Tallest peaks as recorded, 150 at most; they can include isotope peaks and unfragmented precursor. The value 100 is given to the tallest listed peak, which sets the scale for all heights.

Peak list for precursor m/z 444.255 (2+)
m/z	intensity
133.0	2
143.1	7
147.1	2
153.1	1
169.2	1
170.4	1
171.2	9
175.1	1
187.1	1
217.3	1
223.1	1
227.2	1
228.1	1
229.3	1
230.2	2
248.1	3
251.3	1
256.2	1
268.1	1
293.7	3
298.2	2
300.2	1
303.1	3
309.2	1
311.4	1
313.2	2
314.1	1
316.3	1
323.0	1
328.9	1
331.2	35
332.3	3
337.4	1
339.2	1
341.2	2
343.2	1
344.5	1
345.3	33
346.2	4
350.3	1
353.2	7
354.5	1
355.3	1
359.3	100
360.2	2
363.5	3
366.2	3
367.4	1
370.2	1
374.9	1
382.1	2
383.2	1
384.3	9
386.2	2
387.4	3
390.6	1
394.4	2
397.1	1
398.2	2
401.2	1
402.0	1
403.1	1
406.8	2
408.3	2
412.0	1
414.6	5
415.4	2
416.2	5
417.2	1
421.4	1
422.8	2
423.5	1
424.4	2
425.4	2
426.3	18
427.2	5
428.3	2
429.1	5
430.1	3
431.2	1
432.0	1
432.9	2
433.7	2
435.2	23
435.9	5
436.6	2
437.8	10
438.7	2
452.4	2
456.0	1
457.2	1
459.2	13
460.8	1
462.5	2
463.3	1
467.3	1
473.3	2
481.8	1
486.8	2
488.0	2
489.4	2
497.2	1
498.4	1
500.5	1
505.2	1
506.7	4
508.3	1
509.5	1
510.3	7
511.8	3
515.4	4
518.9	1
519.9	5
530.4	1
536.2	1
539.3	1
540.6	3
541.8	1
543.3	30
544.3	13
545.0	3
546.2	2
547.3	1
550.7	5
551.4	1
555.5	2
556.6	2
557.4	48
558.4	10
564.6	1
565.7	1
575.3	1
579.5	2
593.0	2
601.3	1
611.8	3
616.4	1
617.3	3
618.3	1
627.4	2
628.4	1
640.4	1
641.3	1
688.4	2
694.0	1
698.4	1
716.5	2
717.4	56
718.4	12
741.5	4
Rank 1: GLC[+57.0215]IVPTK
How sure: firm
Modified residues: carbamidomethylation on C3 | Theoretical neutral mass: 886.4946 Da | Matched intensity: 60% | Neutral mass: 886.495 Da | Order taken from the database: G1-L2, I4-V5
Explained peaks: y2 248.1; y3 345.3; y5 557.4; y6 717.4; y6^2 359.3; b2 171.2; b3 331.2; b5 543.3; b7 741.5; y2-18 230.2; a2 143.1; a3 303.1; b4-18 or y4-18 426.3; precursor-18^2 435.2; b5 M+1 544.3; y5 M+1 558.4; y6 M+1 718.4

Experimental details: Sample species: Equus caballus. The protein sample was treated with trypsin for digestion. Acquired on Orbitrap Fusion. MS2 resolution: low (0.5 m/z tolerance).